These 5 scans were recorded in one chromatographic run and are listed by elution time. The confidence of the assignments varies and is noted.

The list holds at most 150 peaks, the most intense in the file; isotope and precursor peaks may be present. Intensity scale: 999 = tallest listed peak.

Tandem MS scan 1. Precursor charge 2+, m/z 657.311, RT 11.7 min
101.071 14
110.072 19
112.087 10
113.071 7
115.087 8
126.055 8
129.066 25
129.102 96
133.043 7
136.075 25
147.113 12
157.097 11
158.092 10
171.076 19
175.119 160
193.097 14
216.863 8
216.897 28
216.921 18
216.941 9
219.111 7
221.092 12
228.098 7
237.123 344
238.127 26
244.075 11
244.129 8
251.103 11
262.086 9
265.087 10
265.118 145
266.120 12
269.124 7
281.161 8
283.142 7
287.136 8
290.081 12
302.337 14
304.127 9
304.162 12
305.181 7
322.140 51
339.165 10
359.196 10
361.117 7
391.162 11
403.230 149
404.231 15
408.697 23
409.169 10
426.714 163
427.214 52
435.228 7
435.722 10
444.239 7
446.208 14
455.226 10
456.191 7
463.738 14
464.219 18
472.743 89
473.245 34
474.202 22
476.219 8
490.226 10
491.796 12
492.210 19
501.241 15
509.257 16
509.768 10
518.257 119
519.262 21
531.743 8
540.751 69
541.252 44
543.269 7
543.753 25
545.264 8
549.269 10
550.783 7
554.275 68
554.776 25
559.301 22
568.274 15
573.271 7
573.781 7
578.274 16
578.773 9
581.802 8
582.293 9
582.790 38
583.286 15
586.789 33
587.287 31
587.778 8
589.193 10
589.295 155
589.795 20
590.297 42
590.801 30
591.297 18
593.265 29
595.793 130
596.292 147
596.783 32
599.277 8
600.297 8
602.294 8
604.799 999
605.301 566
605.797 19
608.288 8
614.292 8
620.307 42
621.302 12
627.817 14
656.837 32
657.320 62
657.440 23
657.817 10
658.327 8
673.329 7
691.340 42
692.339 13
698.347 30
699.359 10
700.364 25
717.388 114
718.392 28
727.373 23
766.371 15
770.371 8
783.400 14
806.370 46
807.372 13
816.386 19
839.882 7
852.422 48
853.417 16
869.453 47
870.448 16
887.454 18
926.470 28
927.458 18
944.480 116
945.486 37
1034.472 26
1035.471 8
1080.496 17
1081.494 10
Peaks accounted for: none made
Assignment: no reliable match

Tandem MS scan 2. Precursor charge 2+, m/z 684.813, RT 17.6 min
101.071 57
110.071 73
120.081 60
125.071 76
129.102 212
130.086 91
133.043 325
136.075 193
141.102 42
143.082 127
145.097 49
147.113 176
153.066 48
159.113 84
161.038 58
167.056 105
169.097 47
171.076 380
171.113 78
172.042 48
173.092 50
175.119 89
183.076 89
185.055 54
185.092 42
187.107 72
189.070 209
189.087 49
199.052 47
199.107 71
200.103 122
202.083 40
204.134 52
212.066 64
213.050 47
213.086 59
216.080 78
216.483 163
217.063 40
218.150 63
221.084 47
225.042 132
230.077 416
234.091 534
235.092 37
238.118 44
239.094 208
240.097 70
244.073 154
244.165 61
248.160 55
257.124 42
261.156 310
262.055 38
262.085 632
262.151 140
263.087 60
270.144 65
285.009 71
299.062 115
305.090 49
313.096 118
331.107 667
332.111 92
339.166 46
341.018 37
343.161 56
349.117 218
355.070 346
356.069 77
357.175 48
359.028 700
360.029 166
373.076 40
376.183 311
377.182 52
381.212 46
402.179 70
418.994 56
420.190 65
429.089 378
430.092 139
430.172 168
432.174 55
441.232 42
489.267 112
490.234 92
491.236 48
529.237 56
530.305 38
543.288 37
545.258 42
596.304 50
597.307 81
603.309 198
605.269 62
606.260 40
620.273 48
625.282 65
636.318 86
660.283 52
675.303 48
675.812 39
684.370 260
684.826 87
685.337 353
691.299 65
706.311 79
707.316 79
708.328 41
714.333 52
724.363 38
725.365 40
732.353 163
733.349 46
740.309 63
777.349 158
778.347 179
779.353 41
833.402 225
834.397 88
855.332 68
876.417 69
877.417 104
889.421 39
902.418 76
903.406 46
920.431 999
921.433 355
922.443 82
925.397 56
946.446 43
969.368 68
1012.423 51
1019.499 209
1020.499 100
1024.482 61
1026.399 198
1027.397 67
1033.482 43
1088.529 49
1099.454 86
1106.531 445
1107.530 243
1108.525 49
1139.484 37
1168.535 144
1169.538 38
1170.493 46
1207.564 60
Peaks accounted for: 147.11 is y1; 204.13 is y2; 261.16 is y3; 376.18 is y4; 489.27 is y5; 603.31 is y6; 732.35 is y7; 833.40 is y8; 920.43 is y9; 1019.50 is y10; 1106.53 is y11; 262.09 is b2; 349.12 is b3; 129.10 is y1-H2O; 130.09 is y1-NH3; 187.11 is y2-NH3; 902.42 is y9-H2O; 903.41 is y9-NH3; 1088.53 is y11-H2O; 545.26 is y11-NH3++; 244.07 is b2-H2O; 331.11 is b3-H2O; 430.17 is b4-H2O; 133.04 is a1; 234.09 is a2; 675.30 is prec-H2O++; 171.08 is int(TS-H2O); 189.09 is int(TS); 230.08 is int(DGG); 339.17 is int(ENI-H2O); 343.16 is int(NID); 357.18 is int(ENI); 432.17 is int(STEN); 235.09 is a2 isotope; 263.09 is b2 isotope; 332.11 is b3-H2O isotope; 921.43 is y9 isotope; 922.44 is y9 2nd isotope; 1020.50 is y10 isotope; 1107.53 is y11 isotope; 1108.53 is y11 2nd isotope
Assignment: C[Carbamidomethyl]TSVSTENIDGGK via the M+1 peak
Probability correct: 0.90
Runners-up: none
Chemical formula: C53H90N16O24S

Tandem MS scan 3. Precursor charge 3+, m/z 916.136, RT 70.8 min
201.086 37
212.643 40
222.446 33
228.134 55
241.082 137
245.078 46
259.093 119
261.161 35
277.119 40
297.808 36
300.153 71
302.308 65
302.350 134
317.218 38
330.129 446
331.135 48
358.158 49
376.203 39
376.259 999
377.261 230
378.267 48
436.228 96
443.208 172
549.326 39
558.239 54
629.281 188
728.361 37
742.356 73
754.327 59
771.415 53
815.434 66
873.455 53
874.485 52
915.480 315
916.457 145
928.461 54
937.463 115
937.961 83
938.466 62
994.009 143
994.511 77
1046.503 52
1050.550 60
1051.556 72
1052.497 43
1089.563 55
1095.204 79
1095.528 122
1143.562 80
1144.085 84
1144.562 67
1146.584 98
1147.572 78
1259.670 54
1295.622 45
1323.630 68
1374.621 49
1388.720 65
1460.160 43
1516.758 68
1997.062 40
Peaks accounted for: none made
Assignment: not identified

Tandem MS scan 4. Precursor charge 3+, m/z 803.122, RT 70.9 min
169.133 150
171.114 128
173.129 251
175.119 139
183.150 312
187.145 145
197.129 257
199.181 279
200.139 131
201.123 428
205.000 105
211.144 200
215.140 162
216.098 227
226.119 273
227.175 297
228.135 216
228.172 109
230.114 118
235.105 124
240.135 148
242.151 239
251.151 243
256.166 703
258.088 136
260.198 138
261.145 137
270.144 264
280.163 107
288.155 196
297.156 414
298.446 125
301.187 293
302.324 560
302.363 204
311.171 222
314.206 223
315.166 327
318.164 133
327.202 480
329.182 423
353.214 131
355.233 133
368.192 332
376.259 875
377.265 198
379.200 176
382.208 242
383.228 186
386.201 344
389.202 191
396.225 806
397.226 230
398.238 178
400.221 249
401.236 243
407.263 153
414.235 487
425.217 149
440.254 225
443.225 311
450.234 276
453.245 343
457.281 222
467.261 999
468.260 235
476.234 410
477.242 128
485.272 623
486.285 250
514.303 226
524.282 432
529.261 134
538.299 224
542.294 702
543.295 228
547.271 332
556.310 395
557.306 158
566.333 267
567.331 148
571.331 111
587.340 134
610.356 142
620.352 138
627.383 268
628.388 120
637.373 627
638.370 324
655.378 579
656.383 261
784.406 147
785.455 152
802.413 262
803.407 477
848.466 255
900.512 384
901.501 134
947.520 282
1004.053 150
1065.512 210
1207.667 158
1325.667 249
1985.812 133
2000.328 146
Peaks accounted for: 1065.51 is y9; 1325.67 is y11; 947.52 is y16++; 1004.05 is y17++; 201.12 is b2; 288.16 is b3; 401.24 is b4; 486.29 is y4-NH3; 270.14 is b3-H2O; 383.23 is b4-H2O; 173.13 is a2
Assignment: ISSLLILLTQLFDIC[Carbamidomethyl]SSIDKK
Probability correct: 0.80
Runners-up: none

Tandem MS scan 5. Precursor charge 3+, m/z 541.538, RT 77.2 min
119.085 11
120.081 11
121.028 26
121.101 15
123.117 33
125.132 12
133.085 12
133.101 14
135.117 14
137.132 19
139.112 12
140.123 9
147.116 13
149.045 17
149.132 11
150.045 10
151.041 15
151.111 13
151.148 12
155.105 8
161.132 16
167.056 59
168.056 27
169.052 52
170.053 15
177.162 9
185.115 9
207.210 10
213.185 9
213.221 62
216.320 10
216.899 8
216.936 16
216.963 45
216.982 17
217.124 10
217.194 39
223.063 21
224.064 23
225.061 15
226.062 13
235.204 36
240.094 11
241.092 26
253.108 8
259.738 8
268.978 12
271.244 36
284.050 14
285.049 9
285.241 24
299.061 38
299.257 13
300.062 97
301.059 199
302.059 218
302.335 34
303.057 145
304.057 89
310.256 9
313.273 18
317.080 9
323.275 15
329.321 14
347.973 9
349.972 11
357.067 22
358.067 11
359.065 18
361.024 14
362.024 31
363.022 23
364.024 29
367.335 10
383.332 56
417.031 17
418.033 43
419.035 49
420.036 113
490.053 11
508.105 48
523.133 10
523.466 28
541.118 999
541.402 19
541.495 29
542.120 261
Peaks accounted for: none made
Assignment: none found

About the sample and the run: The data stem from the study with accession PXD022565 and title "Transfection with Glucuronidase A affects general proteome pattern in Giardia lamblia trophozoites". The sample was prepared from Giardia duodenalis assemblage B. The study tests how stable transfection with a plasmid expressing a foreign gene (E. coli glucuronidase A, GusA, with a puromycin resistance marker) changes the whole proteome of Giardia lamblia WBC6 trophozoites. Untransfected and GusA-transfected trophozoites were compared by label-free shotgun proteomics with three biological replicates each and three repeat injections. Sample details: strain: WBC6; material: trophozoites; genotype: wild type (untransfected); medium: modified TYI-S-33. The proteins had been digested by trypsin. For these measurements the instrument was Q Exactive HF and fragmentation was done by HCD.